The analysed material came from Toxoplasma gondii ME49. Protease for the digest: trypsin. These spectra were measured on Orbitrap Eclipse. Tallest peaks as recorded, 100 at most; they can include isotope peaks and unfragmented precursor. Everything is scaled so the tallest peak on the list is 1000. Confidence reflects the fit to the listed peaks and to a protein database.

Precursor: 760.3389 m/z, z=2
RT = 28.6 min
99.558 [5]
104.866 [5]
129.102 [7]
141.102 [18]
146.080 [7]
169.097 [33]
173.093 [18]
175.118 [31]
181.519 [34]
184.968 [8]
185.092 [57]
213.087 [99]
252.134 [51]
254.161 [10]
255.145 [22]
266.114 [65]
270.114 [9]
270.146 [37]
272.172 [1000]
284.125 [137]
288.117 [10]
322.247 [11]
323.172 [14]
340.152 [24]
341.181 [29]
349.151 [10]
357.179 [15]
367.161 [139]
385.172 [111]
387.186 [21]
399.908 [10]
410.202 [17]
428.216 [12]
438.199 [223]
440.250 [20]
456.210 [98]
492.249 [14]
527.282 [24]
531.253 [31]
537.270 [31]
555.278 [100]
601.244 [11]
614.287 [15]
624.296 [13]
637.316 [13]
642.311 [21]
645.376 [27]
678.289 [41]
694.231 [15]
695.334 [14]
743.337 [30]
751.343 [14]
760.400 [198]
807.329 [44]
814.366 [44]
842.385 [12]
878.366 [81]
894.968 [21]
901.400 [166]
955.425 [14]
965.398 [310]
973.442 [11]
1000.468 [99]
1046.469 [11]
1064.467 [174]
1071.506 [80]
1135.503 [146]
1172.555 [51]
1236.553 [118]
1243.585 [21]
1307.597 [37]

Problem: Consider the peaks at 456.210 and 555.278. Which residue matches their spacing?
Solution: The gap equals 99.068 and corresponds to valine (V), which has a residue mass of 99.068.

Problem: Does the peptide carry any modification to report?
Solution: Yes. Present: oxidation on M10.

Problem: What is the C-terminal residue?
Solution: That is arginine (R).

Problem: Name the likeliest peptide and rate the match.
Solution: DPATAVSAEM[Oxidation]GSDPR
How sure: confident, 99%

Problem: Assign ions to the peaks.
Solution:
175.118  y(1)
272.172  y(2)
531.253  y(5)
678.289  y(6)
807.329  y(7)
878.366  y(8)
965.398  y(9)
1064.467  y(10)
1135.503  y(11)
1236.553  y(12)
1307.597  y(13)
213.087  b(2)
284.125  b(3)
385.172  b(4)
456.210  b(5)
555.278  b(6)
642.311  b(7)
842.385  b(9)
254.161  y(2)-H2O
255.145  y(2)-NH3
614.287  y(6)-CH4SO
743.337  y(7)-CH4SO
814.366  y(8)-CH4SO
901.400  y(9)-CH4SO
1000.468  y(10)-CH4SO
1046.469  y(10)-H2O
1071.506  y(11)-CH4SO
1172.555  y(12)-CH4SO
1243.585  y(13)-CH4SO
266.114  b(3)-H2O
367.161  b(4)-H2O
438.199  b(5)-H2O
537.270  b(6)-H2O
624.296  b(7)-H2O
695.334  b(8)-H2O
185.092  a(2)
357.179  a(4)
428.216  a(5)
527.282  a(6)
141.102  int. PA-CO
169.097  int. PA
173.093  int. AT
252.134  int. PAT-H2O
270.146  int. PAT
288.117  int. SAE
341.181  int. PATA
387.186  int. VSAE
440.250  int. PATAV

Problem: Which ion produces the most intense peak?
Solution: The peak at m/z 272.172 is assigned to y(2), which represents the last 2 residues (PR), charge 1+.

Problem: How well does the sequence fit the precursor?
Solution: Calc. m/z 760.3383, error +0.8 ppm.

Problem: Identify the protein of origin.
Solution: Uncharacterized protein (TGME49_217680, S8EUV4), residues 929 to 943.